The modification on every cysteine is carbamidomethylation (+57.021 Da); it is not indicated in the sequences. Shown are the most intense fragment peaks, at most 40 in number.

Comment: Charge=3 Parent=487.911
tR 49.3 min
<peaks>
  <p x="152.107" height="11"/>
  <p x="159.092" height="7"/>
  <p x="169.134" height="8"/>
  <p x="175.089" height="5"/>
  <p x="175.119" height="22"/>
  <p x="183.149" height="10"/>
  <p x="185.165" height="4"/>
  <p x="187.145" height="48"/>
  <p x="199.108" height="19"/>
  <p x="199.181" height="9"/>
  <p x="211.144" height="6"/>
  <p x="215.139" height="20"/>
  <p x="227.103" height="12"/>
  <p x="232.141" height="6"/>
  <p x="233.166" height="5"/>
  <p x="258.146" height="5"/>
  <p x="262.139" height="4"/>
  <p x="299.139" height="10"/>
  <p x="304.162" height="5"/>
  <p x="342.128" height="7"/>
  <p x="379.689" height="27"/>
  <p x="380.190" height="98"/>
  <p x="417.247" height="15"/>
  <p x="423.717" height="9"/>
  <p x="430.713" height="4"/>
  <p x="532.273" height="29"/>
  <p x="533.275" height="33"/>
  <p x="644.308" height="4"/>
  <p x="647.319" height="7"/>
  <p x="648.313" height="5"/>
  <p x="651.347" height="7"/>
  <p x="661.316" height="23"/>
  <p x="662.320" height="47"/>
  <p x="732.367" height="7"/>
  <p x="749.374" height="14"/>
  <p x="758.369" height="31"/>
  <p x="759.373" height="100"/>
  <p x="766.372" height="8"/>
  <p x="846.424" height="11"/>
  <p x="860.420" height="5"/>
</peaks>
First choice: EGHQVM(+15.99)LAQSFAK (confidence 60%)
Neutral mass: 1460.711 Da
Ion assignments:
ion	m/z
y6	651.35
Apparently also in the isolation window: LTPEDIER (2+), giving y1 175.12, b2 215.14, y2 304.16, y3 417.25, y4 532.27, y5 661.32, y6 758.37

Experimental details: Sample from Bombyx mori. Digestion protease: trypsin. Fragmentation: HCD; instrument: Orbitrap Exploris 480.